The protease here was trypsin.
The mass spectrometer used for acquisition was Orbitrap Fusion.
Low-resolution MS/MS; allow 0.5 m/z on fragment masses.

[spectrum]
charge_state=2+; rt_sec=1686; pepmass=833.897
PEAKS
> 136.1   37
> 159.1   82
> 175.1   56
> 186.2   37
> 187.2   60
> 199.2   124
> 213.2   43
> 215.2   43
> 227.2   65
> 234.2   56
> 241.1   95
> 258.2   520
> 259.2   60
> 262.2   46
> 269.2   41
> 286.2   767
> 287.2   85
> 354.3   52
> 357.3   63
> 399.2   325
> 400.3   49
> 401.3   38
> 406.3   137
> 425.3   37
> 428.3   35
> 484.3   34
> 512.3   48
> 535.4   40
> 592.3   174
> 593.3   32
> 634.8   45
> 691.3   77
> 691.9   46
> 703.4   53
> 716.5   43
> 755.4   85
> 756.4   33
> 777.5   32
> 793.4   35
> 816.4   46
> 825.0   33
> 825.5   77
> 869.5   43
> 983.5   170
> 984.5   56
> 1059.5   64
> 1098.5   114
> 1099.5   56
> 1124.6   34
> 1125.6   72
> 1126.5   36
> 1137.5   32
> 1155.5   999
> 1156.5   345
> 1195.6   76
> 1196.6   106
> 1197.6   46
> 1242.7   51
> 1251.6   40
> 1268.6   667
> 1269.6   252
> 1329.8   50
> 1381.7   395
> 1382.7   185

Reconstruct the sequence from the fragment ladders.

The precursor's neutral mass is 1665.779 Da, given m/z 833.897 and charge 2+.

Take water plus a proton (19.018) as the start and read the y series from the C-terminus:
y1 175.1: +156.1 = R
y2 262.2: +87.1 = S
y4 406.3: +144.1 = possibly G + S
y5 535.4: +129.1 = E
y6 592.3: +56.9 = G
y7 755.4: +163.1 = Y
y8 869.5: +114.1 = N
y9 983.5: +114.0 = N
y10 1098.5: +115.0 = D
y11 1155.5: +57.0 = G
y12 1268.6: +113.1 = L/I
y13 1381.7: +113.1 = L/I
MH+ exceeds the last y ion by 285.1, corresponding to possibly E + R, or V + W

b series, read from the N-terminus, beginning at a proton (1.007):
b2 286.2: +285.2 = possibly E + R, or V + W
b3 399.2: +113.0 = L/I
b4 512.3: +113.1 = L/I

So far the sequence reads <gap 285.2>LLGDNNYGE<gap 144.1>SR, with masses in place of the unread parts. L = Leu or Ile.

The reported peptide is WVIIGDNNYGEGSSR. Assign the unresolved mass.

- WV: calculated 285.148, observed 285.2
- GS: calculated 144.053, observed 144.1
The peptide's calculated mass is 1665.775 Da.

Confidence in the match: confident, 99%
Assigned peaks: imm(Y) = 136.1; y1 = 175.1; a2 = 258.2; y2 = 262.2; b2-NH3 = 269.2; b2 = 286.2; b3 = 399.2; b3 M+1 = 400.3; y4 = 406.3; a4 = 484.3; b4 = 512.3; y5 = 535.4; y6 = 592.3; y6 M+1 = 593.3; y12++ = 634.8; y13++ = 691.3; y7 = 755.4; y7 M+1 = 756.4; prec-H2O++ = 825.0; y8 = 869.5; y9 = 983.5; y9 M+1 = 984.5; y10 = 1098.5; y10 M+1 = 1099.5; y11-H2O = 1137.5; y11 = 1155.5; y11 M+1 = 1156.5; y12-NH3 = 1251.6; y12 = 1268.6; y12 M+1 = 1269.6; y13 = 1381.7; y13 M+1 = 1382.7